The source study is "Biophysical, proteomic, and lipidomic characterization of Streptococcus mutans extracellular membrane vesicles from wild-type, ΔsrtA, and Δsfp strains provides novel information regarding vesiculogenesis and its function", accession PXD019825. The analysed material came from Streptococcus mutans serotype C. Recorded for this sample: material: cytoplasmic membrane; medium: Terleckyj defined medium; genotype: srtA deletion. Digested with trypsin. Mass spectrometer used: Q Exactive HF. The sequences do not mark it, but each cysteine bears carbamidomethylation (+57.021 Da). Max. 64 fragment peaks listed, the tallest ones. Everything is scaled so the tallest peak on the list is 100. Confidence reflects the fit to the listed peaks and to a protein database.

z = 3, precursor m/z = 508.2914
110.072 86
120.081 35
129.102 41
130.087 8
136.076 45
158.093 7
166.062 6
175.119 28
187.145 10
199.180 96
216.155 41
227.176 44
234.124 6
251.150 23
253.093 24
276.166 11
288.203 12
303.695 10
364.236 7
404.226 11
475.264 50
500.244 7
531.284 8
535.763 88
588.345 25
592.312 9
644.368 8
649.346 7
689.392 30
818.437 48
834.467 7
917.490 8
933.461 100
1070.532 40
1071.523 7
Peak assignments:
y1 +R: 175.119
y2 +T: 276.166
y3 +Q: 404.226
y4 +A: 475.264
y5 +L: 588.345
y6 +T: 689.392
y7 +E: 818.437
y8 +D: 933.461
y9 +H: 1070.532
y9²⁺: 535.763
y10²⁺ +L: 592.312
b2 +IL: 227.176
b7: 834.467
y1-NH3: 158.093
a2: 199.180
int LH: 251.150
int HD: 253.093
int ILH: 364.236
imm(H): 110.072
Assignment: ILILHDETLAQTR
Reliability: 99%
PTMs: none
Chemical formula: C67H115N19O21
Calculated mass: 1521.8515 Da
Precursor error: +0.6 ppm
Explained intensity: 74%
Backbone bonds with an ion: 11 of 12
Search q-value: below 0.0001
Protein match: Hydroxymethylglutaryl-CoA synthase (IGS65_003480, A0AAX1K430)
Location: 168-180
Taxon: Streptococcus mutans
Residues the ladder does not order: none